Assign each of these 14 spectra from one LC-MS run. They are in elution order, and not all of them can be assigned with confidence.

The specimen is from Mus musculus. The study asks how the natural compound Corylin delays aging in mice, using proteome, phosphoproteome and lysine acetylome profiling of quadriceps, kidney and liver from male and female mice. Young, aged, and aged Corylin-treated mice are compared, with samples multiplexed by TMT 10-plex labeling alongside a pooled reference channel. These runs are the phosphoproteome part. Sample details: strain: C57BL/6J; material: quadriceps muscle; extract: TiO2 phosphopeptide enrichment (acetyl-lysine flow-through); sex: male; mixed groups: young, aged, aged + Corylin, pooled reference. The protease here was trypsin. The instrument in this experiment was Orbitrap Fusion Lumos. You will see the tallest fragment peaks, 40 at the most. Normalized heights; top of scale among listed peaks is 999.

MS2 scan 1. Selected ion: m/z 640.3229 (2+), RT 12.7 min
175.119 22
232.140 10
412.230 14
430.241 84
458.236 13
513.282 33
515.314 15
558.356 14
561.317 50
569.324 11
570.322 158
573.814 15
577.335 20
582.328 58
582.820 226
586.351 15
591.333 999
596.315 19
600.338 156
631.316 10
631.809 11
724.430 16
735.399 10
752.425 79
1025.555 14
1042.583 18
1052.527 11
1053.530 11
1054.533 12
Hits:
  (tmt)-ERAPS(ph)PASR	0.98
Explained peaks: 175.119: y(1); 412.230: y(4)-H2O; 430.241: y(4); 515.314: b(2); 558.356: a(3); 569.324: b(3)-NH3; 586.351: b(3); 591.333: precursor-H3PO4++; 596.315: y(6)-H3PO4; 631.316: precursor-H2O++; 631.809: precursor-NH3++; 752.425: b(5)-H3PO4

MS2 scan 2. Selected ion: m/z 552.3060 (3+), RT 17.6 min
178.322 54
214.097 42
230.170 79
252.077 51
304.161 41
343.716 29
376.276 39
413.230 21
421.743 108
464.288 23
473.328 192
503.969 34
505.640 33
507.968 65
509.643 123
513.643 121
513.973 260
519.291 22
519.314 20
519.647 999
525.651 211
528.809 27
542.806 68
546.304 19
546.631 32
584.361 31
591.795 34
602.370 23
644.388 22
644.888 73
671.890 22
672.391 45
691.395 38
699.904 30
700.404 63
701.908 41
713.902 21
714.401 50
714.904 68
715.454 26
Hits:
  (tmt)-RGSRSS(ph)IEPK(tmt)	0.60
  (tmt)-RGSRS(ph)SIEPK(tmt)	0.35
The fragments leave the site open.
Explained peaks, assuming the first: 230.170: cleaved tag; 343.716: b(4)++; 376.276: y(1); 421.743: b(6)-H3PO4++; 473.328: y(2); 519.647: precursor-H3PO4+++; 542.806: b(8)-H3PO4++; 546.304: precursor-H2O+++; 546.631: precursor-NH3+++; 584.361: y(3)-H2O; 591.795: b(8)++; 602.370: y(3); 715.454: y(4)

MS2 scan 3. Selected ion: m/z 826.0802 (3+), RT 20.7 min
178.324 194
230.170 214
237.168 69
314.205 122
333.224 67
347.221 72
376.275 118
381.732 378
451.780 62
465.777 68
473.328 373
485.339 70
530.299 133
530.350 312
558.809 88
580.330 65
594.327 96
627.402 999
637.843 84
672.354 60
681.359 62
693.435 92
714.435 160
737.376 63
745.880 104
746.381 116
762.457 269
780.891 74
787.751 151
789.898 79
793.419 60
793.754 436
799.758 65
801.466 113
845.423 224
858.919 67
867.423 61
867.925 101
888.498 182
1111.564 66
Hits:
  (tmt)-VRAHS(ph)PAEGASSESSSPGPK(tmt)	0.99
Explained peaks: 230.170: cleaved tag; 237.168: y(2)++; 314.205: y(4)++; 347.221: b(4)++; 376.275: y(1); 381.732: b(5)-H3PO4++; 465.777: b(7)-H3PO4++; 473.328: y(2); 485.339: b(2); 530.299: b(8)-H3PO4++; 530.350: y(3); 558.809: b(9)-H3PO4++; 594.327: b(10)-H3PO4++; 627.402: y(4); 637.843: b(11)-H3PO4++; 681.359: b(12)-H3PO4++; 693.435: b(4); 714.435: y(5); 745.880: b(13)-H3PO4++; 746.381: b(13)-H3PO4++ isotope; 762.457: b(5)-H3PO4; 793.419: precursor-H3PO4+++; 801.466: y(6); 888.498: y(7)

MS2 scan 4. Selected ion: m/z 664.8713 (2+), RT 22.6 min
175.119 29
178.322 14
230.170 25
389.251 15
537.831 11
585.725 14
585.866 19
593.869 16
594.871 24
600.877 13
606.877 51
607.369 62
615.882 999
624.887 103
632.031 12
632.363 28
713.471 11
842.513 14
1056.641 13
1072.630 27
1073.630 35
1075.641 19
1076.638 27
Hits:
  (tmt)-K(tmt)GS(ph)ETLR	0.95
Explained peaks: 175.119: y(1); 230.170: cleaved tag; 389.251: y(3); 615.882: precursor-H3PO4++; 713.471: b(3)-H3PO4; 842.513: b(4)-H3PO4; 1056.641: b(6)-H3PO4

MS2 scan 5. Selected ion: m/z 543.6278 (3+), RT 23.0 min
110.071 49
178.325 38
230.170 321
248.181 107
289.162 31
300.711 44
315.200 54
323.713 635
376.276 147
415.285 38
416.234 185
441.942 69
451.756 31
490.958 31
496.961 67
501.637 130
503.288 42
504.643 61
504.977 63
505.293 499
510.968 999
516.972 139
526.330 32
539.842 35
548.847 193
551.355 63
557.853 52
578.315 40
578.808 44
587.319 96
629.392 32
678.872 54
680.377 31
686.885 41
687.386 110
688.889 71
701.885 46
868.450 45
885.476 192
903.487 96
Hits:
  (tmt)-ARS(ph)FPDNRK(tmt)	0.90
Explained peaks: 230.170: cleaved tag; 315.200: y(3)-NH3++; 323.713: y(3)++; 376.276: y(1); 503.288: y(6)++; 510.968: precursor-H3PO4+++; 526.330: b(3)-H3PO4; 578.315: b(8)-H3PO4++; 629.392: y(3)-NH3; 885.476: b(6)-H3PO4

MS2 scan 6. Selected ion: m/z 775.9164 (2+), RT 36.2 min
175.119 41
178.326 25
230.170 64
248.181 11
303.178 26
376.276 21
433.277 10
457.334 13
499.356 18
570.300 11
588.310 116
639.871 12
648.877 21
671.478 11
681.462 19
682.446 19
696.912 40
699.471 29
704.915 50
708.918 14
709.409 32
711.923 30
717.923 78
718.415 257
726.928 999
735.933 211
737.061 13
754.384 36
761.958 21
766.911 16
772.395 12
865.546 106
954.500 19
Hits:
  (tmt)-LRLSPS(ph)PTSQR	0.95
Explained peaks: 175.119: y(1); 230.170: cleaved tag; 303.178: y(2); 433.277: b(6)-H3PO4++; 499.356: b(2); 570.300: y(5)-H2O; 588.310: y(5); 639.871: b(10)-H3PO4++; 671.478: a(4); 681.462: b(4)-H2O; 682.446: b(4)-NH3; 699.471: b(4); 726.928: precursor-H3PO4++; 754.384: y(7)-H3PO4; 766.911: precursor-H2O++; 865.546: b(6)-H3PO4; 954.500: y(9)-H3PO4

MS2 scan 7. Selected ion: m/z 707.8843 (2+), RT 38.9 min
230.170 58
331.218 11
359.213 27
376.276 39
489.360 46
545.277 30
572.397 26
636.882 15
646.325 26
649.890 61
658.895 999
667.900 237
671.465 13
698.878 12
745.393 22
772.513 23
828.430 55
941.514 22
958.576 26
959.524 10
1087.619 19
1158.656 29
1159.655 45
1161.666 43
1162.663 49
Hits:
  (tmt)-EGETVT(ph)LK(tmt)	0.99
Explained peaks: 230.170: cleaved tag; 331.218: a(1); 359.213: b(1); 376.276: y(1); 489.360: y(2); 545.277: b(3); 572.397: y(3)-H3PO4; 646.325: b(4); 658.895: precursor-H3PO4++; 671.465: y(4)-H3PO4; 698.878: precursor-H2O++; 745.393: b(5); 772.513: y(5)-H3PO4; 828.430: b(6)-H3PO4; 941.514: b(7)-H3PO4; 958.576: y(7)-H3PO4

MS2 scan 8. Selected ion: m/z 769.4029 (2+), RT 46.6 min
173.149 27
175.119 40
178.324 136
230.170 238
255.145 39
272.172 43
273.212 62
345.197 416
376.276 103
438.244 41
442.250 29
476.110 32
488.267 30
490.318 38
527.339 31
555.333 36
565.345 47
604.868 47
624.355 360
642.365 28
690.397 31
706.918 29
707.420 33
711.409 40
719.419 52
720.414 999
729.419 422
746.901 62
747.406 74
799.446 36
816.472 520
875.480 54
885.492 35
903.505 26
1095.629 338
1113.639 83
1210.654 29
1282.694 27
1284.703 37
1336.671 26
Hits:
  (tmt)-DPIS(ph)PPGPPVPR	0.99
Explained peaks: 175.119: y(1); 230.170: cleaved tag; 255.145: y(2)-NH3; 272.172: y(2); 345.197: b(1); 442.250: b(2); 527.339: a(3); 555.333: b(3); 565.345: y(5); 624.355: b(4)-H3PO4; 719.419: y(7); 720.414: precursor-H3PO4++; 799.446: y(8)-NH3; 816.472: y(8); 875.480: b(7)-H3PO4; 885.492: y(9)-H3PO4; 1095.629: y(11)-H3PO4

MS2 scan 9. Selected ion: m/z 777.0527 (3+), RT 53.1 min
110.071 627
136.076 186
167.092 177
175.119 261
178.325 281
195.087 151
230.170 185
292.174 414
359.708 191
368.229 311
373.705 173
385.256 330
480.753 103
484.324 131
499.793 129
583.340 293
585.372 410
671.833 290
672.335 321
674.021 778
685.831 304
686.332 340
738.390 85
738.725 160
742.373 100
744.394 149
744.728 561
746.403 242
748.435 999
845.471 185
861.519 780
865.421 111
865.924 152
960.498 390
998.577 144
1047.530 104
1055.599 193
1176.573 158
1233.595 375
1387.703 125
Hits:
  (ac)-S(ph)GGK(tmt)YVDSEGHLYTVPIR	0.99
Explained peaks: 110.071: immonium H; 136.076: immonium Y; 167.092: internal-GH-CO; 175.119: y(1); 195.087: internal-GH; 230.170: cleaved tag; 292.174: b(4)-H3PO4++; 368.229: y(3)-NH3; 373.705: b(5)-H3PO4++; 385.256: y(3); 480.753: b(7)-H3PO4++; 484.324: y(4); 499.793: y(8)++; 583.340: b(4)-H3PO4; 585.372: y(5); 685.831: b(11)-H3PO4++; 686.332: b(11)-H3PO4++ isotope; 742.373: b(12)-H3PO4++; 744.394: precursor-H3PO4+++; 746.403: b(5)-H3PO4; 748.435: y(6); 845.471: b(6)-H3PO4; 861.519: y(7); 960.498: b(7)-H3PO4; 998.577: y(8); 1047.530: b(8)-H3PO4; 1055.599: y(9); 1176.573: b(9)-H3PO4; 1233.595: b(10)-H3PO4

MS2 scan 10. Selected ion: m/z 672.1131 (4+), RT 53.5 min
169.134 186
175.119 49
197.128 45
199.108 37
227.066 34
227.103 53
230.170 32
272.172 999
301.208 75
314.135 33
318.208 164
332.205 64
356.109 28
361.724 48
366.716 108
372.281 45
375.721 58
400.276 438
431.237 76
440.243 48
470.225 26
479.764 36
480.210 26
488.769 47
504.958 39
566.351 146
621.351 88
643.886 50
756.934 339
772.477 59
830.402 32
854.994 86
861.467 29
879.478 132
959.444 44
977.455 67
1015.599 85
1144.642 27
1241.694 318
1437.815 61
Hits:
  (tmt)-AVPS(ph)PSEPVPESGVVSIK(tmt)DPR	0.90
Explained peaks: 169.134: internal-VP-CO; 175.119: y(1); 197.128: internal-VP; 199.108: internal-EP-CO; 227.103: internal-EP; 230.170: cleaved tag; 272.172: y(2); 301.208: b(1); 314.135: internal-PSE; 372.281: a(2); 400.276: b(2); 470.225: internal-PESGV; 504.958: y(12)+++; 566.351: b(4)-H3PO4; 643.886: y(10)++; 756.934: y(12)++; 830.402: b(6)-H2O; 854.994: y(14)++; 879.478: b(7)-H3PO4; 959.444: b(7)-H2O; 977.455: b(7)

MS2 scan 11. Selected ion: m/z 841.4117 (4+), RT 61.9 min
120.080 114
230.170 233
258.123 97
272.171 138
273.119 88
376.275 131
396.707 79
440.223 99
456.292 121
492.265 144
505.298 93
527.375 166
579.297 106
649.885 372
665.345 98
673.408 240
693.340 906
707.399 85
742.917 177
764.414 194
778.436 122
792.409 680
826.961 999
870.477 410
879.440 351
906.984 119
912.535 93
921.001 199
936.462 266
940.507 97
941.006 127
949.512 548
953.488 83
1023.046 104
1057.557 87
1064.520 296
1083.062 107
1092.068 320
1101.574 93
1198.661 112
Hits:
  (tmt)-FDSNVSGQSS(ph)FGTSPAADNIEK(tmt)EALPR	0.75
  (tmt)-FDSNVSGQS(ph)SFGTSPAADNIEK(tmt)EALPR	0.20
The fragments leave the site open.
Explained peaks, assuming the first: 120.080: immonium F; 230.170: cleaved tag; 272.171: y(2); 273.119: internal-SGQ; 456.292: y(4); 492.265: b(2); 579.297: b(3); 649.885: y(9)++; 665.345: a(4); 693.340: b(4); 707.399: y(10)++; 742.917: y(11)++; 764.414: a(5); 778.436: y(12)++; 792.409: b(5); 826.961: y(13)++; 870.477: y(14)++; 879.440: b(6); 921.001: y(15)++; 936.462: b(7); 940.507: y(16)-H2O++; 941.006: y(16)-NH3++; 949.512: y(16)++; 1023.046: y(17)++; 1057.557: y(18)-H3PO4++; 1064.520: b(8)

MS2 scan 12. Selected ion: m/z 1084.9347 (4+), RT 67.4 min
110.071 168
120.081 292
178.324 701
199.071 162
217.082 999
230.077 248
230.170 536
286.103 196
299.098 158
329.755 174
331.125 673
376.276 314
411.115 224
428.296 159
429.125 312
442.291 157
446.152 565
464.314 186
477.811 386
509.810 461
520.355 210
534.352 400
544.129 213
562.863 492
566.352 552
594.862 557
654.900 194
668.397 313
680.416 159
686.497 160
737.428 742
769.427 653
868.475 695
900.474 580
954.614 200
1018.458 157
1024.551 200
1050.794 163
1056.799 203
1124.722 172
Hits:
  (tmt)-K(tmt)VNM(ox)ALGFSDFDLS(ph)EGDDDDHDGDDAENDVDNS(ph)E	0.90
Explained peaks: 110.071: immonium H; 120.081: immonium F; 217.082: y(2)-H3PO4; 230.077: internal-ND; 230.170: cleaved tag; 331.125: y(3)-H3PO4; 446.152: y(4)-H3PO4; 509.810: b(5)++; 544.129: y(4); 566.352: b(6)++; 594.862: b(7)++; 668.397: b(8)++; 686.497: b(2); 769.427: b(10)++; 900.474: b(12)++; 954.614: b(5)-CH4SO; 1124.722: b(7)-CH4SO

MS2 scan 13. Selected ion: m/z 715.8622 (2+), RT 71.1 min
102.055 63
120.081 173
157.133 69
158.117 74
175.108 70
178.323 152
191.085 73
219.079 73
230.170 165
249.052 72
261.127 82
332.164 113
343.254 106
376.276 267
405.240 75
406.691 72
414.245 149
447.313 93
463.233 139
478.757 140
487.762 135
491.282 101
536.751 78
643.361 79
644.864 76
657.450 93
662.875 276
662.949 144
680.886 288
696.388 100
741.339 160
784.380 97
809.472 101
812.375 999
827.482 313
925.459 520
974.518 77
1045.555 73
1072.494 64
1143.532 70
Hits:
  (tmt)-ISS(ph)SGALM(ox)ALGV	0.50
  (tmt)-IS(ph)SSGALM(ox)ALGV	0.25
  (tmt)-ISSS(ph)GALM(ox)ALGV	0.25
The fragments leave the site open.
Explained peaks, assuming the first: 175.108: y(2); 191.085: internal-M(ox)A-CO; 219.079: internal-M(ox)A; 230.170: cleaved tag; 261.127: internal-LM(ox); 332.164: internal-ALM(ox); 343.254: b(1); 643.361: b(5)-H3PO4; 741.339: b(5); 784.380: a(6); 812.375: b(6); 827.482: b(7)-H3PO4; 925.459: b(7); 974.518: b(8)-H3PO4; 1045.555: b(9)-H3PO4; 1072.494: b(8); 1143.532: b(9)

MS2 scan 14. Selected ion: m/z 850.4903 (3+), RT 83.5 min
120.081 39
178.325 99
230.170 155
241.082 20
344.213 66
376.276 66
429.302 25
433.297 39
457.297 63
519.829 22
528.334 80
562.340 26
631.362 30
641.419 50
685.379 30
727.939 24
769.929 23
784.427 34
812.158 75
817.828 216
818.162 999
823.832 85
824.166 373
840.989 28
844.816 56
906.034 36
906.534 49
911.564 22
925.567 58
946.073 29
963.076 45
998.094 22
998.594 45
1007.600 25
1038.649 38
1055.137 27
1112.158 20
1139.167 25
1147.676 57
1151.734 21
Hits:
  (tmt)-NLALGGGLLLLLAESRS(ph)EGK(tmt)	0.60
  (tmt)-NLALGGGLLLLLAES(ph)RSEGK(tmt)	0.35
The fragments leave the site open.
Explained peaks, assuming the first: 230.170: cleaved tag; 344.213: b(1); 376.276: y(1); 429.302: a(2); 433.297: y(2); 457.297: b(2); 528.334: b(3); 562.340: y(3); 631.362: y(4)-H3PO4; 641.419: b(4); 817.828: precursor-H3PO4+++; 844.816: precursor-NH3+++; 906.034: y(16)-H3PO4++; 906.534: y(16)-H3PO4++ isotope; 925.567: b(8); 998.094: y(18)-H3PO4++; 998.594: y(18)-H3PO4++ isotope; 1038.649: b(9); 1151.734: b(10)